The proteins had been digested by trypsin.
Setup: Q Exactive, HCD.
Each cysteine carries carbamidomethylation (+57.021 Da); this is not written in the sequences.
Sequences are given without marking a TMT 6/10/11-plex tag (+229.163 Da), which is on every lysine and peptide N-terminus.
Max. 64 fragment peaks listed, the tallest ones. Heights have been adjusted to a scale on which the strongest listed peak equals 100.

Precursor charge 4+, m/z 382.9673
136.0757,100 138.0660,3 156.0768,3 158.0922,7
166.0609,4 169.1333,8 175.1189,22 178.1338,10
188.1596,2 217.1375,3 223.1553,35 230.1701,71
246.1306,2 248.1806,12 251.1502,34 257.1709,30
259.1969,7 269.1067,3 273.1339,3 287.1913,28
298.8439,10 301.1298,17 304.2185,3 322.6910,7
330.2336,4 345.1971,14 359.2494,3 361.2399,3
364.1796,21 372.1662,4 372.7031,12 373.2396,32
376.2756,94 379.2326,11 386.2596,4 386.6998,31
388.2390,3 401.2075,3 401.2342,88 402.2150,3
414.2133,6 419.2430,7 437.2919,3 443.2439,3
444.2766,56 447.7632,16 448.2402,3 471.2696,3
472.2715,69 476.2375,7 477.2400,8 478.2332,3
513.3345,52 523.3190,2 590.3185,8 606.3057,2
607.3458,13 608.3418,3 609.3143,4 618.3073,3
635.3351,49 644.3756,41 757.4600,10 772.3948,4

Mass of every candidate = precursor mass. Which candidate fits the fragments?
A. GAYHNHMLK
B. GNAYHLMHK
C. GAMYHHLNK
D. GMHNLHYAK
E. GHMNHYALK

B fits best. b and y ions matched to peaks: 6 for A, 16 for B, 2 for C, 2 for D and 2 for E.

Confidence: secure, 99%
Marked peaks: imm Y 136.08, y(1) 376.28, b(2) 401.23, whole tag 230.17, b(3) 472.27, a(3) 444.28, y(2) 513.33, b(4) 635.34, y(3) 644.38, internal HL-CO 223.16, internal HL 251.15, a(2) 373.24, b(5)++ 386.70, y(2)++ 257.17, b(1) 287.19, internal YH 301.13, y(5)++ 447.76, y(4)++ 379.23, y(5)+++ 298.84, y(4) 757.46, y(3)++ 322.69, a(1) 259.20, internal YHL 414.21, b(5) 772.39, internal AYH 372.17, y(1)-NH3 359.25, internal YH-CO 273.13, b(6)++ 443.24, internal MH 269.11, b(4)-NH3 618.31